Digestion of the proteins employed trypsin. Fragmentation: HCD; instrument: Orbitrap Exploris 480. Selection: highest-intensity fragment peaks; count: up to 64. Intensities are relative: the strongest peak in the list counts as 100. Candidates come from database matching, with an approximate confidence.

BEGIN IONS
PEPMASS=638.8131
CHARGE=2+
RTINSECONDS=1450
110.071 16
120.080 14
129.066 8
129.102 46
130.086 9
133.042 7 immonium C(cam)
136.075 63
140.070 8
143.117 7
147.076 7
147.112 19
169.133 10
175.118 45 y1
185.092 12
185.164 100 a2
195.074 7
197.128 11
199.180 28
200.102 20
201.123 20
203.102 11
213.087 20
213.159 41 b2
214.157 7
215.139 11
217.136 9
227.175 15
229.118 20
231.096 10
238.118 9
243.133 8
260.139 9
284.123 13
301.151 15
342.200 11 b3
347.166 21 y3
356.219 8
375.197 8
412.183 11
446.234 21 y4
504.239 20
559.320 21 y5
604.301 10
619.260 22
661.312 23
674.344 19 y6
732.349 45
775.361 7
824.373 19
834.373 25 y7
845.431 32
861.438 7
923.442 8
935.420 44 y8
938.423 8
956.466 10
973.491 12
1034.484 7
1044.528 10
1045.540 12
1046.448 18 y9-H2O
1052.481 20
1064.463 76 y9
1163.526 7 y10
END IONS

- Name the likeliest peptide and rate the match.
  LVETC(cam)DIVGDR
Confidence: very strong

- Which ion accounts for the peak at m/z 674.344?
  m/z 674.344 is due to y6, that is, the last 6 residues (DIVGDR), charge 1+.